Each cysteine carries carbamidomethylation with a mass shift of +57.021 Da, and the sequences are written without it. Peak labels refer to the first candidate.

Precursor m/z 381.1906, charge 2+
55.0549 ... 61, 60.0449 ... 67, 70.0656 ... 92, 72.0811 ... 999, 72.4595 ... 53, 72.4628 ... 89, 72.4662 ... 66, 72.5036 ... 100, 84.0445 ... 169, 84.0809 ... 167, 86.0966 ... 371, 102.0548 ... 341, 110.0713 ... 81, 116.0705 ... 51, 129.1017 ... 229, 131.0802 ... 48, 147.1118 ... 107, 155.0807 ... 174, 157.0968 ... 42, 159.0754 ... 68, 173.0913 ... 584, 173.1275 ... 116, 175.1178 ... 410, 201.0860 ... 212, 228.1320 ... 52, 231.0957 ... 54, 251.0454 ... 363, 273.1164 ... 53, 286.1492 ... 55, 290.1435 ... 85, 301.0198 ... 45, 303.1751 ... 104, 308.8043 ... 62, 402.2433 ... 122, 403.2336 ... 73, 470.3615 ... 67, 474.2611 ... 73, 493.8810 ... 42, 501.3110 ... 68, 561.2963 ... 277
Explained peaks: 175.1178: y1, 290.1435: y2, 474.2611: y4, 561.2963: y5, 201.0860: b2, 273.1164: y2-NH3, 173.0913: a2, 60.0449: immonium S, 84.0445: immonium E-H2O, 86.0966: immonium L/I, 102.0548: immonium E
Best candidate: AESALDR
Confidence in the match: secure
Alternatives: none in contention
Molecular formula: C30H52N10O13 | Calculated monoisotopic mass: 760.3715 Da | Mass error: -6.4 ppm | Intensity explained: 42% | Bonds covered: 4 of 6 | Protein match: Small ribosomal subunit protein uS3 (rpsC, A0A0K2G9M2) | Taxon: Nitrospira moscoviensis | Observed mass: 760.367 Da

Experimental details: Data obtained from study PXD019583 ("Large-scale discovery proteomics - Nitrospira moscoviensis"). The origin of the sample is Nitrospira moscoviensis. Sample details: run type: fraction series; strain: M-1; genome: NZ_CP011801.1; material: cells; medium: NOB mineral salts medium with nitrite; setting: membrane bioreactor, steady state; extract: soluble protein fraction, high pH reversed-phase fractionated; fraction: high pH fraction 8. Protease used: trypsin. Run on Q Exactive.